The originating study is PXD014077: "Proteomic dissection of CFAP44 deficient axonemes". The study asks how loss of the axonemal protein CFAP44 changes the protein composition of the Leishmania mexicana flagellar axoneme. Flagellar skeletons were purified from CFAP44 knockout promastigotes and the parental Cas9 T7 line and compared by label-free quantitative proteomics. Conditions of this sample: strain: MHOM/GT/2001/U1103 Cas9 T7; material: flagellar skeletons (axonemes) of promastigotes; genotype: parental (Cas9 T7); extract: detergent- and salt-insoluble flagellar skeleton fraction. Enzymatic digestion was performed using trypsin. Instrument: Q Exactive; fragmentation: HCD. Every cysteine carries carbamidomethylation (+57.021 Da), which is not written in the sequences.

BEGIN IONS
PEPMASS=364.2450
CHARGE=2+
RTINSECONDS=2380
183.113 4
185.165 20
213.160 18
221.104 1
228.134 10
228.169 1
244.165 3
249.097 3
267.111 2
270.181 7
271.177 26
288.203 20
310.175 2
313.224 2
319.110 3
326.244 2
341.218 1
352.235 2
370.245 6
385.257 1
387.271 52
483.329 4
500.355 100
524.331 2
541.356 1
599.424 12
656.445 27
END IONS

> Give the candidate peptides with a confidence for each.
AGVLVLR (confidence 0.99)

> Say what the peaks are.
185.165 [int. VL-CO] | 213.160 [int. VL] | 228.134 [b(3)] | 270.181 [int. GVL] | 271.177 [y(2)-NH3] | 288.203 [y(2)] | 313.224 [a(4)] | 326.244 [int. LVL] | 341.218 [b(4)] | 370.245 [y(3)-NH3] | 387.271 [y(3)] | 483.329 [y(4)-NH3] | 500.355 [y(4)] | 599.424 [y(5)] | 656.445 [y(6)]

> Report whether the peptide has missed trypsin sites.
Count: 0.

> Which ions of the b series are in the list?
b3 and b4.